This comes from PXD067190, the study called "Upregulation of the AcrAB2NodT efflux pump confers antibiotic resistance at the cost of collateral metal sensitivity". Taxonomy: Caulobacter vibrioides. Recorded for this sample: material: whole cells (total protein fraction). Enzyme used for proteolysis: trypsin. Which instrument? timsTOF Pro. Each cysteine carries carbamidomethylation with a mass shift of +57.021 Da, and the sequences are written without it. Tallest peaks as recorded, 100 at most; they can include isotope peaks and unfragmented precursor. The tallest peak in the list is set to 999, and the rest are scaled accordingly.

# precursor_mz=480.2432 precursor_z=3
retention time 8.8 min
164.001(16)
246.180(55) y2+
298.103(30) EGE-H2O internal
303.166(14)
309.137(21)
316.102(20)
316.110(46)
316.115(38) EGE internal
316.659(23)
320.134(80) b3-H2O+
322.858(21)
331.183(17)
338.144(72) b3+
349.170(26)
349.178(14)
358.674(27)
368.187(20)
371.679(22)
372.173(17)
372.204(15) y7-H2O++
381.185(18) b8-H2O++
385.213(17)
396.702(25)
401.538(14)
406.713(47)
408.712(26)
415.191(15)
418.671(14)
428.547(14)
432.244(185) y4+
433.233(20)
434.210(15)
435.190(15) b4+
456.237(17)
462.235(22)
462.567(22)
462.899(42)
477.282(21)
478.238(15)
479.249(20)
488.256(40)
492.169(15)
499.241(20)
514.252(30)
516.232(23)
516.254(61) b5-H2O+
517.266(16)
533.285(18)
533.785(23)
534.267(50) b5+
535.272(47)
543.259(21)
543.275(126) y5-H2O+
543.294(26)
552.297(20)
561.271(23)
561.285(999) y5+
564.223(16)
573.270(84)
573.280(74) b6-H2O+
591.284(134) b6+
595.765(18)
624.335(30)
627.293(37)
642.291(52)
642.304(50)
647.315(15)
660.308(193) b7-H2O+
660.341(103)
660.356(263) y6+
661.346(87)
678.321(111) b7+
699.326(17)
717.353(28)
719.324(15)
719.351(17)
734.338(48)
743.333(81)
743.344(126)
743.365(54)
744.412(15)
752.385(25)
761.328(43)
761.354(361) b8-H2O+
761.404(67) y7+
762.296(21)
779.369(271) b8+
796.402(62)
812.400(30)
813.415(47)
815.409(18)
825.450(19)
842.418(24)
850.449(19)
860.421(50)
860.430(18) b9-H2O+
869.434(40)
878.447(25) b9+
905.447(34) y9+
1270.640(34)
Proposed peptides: {"EAHPVGSTVEGEVK": "very high"}
PTMs: none; Elemental formula: C61H99N17O23; Intensity explained: 59%; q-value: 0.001; Termini: one end was not made by the enzyme; Residues whose order the peaks leave open: E1-H3, G11-E12, V13-K14